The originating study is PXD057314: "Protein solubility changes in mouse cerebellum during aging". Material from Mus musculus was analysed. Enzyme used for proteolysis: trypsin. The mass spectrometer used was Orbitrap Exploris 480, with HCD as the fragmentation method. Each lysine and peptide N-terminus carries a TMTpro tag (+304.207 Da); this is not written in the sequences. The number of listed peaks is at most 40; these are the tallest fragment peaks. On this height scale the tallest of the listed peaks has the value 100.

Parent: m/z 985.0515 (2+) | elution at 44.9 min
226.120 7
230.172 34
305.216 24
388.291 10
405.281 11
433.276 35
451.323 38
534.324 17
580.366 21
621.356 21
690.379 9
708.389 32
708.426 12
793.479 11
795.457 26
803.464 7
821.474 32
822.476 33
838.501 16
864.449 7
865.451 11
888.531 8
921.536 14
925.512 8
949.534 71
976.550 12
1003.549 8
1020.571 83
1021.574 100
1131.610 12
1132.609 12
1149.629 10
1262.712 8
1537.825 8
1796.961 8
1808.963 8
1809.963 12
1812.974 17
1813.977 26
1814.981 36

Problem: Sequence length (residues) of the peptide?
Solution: Residues: 12.

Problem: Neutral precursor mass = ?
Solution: 1968.088 Da, i.e. (m/z − 1.00728) × 2.

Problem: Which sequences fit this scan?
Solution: QTSSLQPQSQEK - confident, 99%

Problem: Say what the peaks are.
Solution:
226.12: QP internal
305.22: whole tag
405.28: a1
433.28: b1
451.32: y1
534.32: b2
580.37: y2
621.36: b3
690.38: b4-H2O
708.39: b4
708.43: y3
793.48: a5
795.46: y4
803.46: b5-H2O
821.47: b5
822.48: b5 13C
921.54: a6
949.53: b6
1003.55: y6-NH3
1020.57: y6
1021.57: y6 13C
1131.61: y7-NH3
1132.61: y7-NH3 13C

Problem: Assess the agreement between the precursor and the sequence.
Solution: The m/z calculates to 985.0459, so the error is +5.7 ppm.

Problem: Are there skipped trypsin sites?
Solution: The peptide contains none.